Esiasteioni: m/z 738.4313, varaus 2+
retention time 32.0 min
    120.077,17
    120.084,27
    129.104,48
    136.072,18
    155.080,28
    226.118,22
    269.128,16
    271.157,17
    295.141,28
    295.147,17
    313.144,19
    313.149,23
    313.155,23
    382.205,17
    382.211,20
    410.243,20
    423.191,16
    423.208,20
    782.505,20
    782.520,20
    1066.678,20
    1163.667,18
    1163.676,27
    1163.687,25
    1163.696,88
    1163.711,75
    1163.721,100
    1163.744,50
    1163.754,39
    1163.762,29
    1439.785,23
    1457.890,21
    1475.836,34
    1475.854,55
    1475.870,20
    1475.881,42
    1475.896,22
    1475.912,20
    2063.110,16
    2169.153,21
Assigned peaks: 782.520 [y7], 1066.678 [y11], 1163.711 [y12], 155.080 [b2], 313.149 [b4], 295.141 [b4-H2O], 1475.854 [precursor]
Ranking:
#1 GPGTPGGGLPQLALKL (90%)
Molecular formula: C67H114N18O19
Theoretical neutral mass: 1474.8508 Da
Organism: Homo sapiens
Observed mass: 1474.848 Da
Stretches of unproven order: G1-P2, G3-T4, G6-L9, P10-L16

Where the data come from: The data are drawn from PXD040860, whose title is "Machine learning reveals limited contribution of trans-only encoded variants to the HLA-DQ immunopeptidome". Origin (species): Homo sapiens. No protease digestion was performed before the peptides were measured. Note that the instrument was TripleTOF 5600.